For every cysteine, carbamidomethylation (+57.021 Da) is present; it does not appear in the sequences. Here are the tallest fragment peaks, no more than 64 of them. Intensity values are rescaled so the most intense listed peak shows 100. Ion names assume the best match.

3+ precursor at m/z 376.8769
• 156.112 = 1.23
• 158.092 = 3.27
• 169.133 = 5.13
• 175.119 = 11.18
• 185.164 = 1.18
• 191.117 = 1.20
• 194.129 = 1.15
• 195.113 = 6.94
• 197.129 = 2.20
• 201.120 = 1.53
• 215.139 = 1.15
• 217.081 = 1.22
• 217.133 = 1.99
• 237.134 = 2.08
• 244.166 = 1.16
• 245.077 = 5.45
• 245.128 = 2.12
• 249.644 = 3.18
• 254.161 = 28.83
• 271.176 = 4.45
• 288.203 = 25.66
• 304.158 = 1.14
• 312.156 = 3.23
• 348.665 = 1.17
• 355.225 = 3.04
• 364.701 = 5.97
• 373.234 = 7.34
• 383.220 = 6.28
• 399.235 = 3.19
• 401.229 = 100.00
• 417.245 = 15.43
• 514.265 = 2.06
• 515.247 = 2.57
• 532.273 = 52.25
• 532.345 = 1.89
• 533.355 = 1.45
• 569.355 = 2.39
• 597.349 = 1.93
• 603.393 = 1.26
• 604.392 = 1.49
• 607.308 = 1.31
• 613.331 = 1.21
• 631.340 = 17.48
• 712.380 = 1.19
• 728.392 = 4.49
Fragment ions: 401.229 (b3), 532.273 (y4), 254.161 (b2), 288.203 (y2), 631.340 (y5), 417.245 (y3), 175.119 (y1), 373.234 (a3), 383.220 (b3-H2O), 364.701 (y6^2), 245.077 (internal DE), 169.133 (internal PV-CO), 728.392 (y6), 271.176 (y2-NH3), 158.092 (y1-NH3), 312.156 (internal PVD), 399.235 (y3-H2O), 249.644 (b4^2), 515.247 (y4-NH3), 569.355 (a5), 197.129 (internal PV), 245.128 (internal PF), 237.134 (b2-NH3), 514.265 (y4-H2O), 217.133 (internal PF-CO), 597.349 (b5), 201.120 (b3^2), 217.081 (internal DE-CO), 613.331 (y5-H2O), 712.380 (b6)
First choice: RPFPVDEIR
Confidence: almost certain
Other candidates: none
Monoisotopic mass: 1127.6087 Da
Precursor error: +0.1 ppm
Bond coverage: 7 of 8
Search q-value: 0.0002
From protein: Ferredoxin oxidoreductase alpha subunit (forA2, O67229)
Protein positions: 312-320
Precursor neutral mass: 1127.609 Da
Residues whose order the peaks leave open: R1-P2

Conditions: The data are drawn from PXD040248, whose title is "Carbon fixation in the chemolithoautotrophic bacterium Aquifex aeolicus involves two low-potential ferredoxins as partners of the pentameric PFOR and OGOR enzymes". The sample is from Aquifex aeolicus. Experimental condition: strain: VF5; material: cells; medium: SME mineral medium with thiosulfate under H2/CO2; time: late exponential phase; extract: total protein extract (5% SDS), S-Trap digestion. The protease here was trypsin. Instrument: Q Exactive; fragmentation: HCD.